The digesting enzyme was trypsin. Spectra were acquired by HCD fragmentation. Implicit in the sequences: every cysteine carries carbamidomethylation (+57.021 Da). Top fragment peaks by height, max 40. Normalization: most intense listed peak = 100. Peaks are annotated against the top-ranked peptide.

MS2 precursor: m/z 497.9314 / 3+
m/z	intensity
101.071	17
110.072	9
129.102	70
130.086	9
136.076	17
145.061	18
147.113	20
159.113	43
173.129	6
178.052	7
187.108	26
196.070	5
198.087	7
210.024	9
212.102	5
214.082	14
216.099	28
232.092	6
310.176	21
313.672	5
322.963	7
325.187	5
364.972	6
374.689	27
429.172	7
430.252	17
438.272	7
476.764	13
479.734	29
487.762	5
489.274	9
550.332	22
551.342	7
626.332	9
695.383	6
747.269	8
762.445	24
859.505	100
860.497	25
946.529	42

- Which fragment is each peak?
  147.113 y1+ +K, 310.176 y2+ +Y, 438.272 y3+ +K, 762.445 y6+ +PNL, 859.505 y7+ +P, 430.252 y7++, 946.529 y8+ +S, 187.108 b2+ +VS, 129.102 y1-H2O+, 130.086 y1-NH3+, 159.113 a2+, 145.061 int. SG, 198.087 int. SQ-H2O, 212.102 int. PN, 214.082 int. SGS-H2O, 216.099 int. SQ, 232.092 int. SGS, 325.187 int. PNL, 550.332 int. PPNLK, 101.071 imm. Q, 136.076 imm. Y

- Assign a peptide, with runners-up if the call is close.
  VSGSSQSPPNLKYK (confidence 0.99)

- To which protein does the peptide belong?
  A-kinase anchor protein 3 (AKAP3, O75969), residues 202 to 215.

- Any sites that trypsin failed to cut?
  1 skipped, after K12.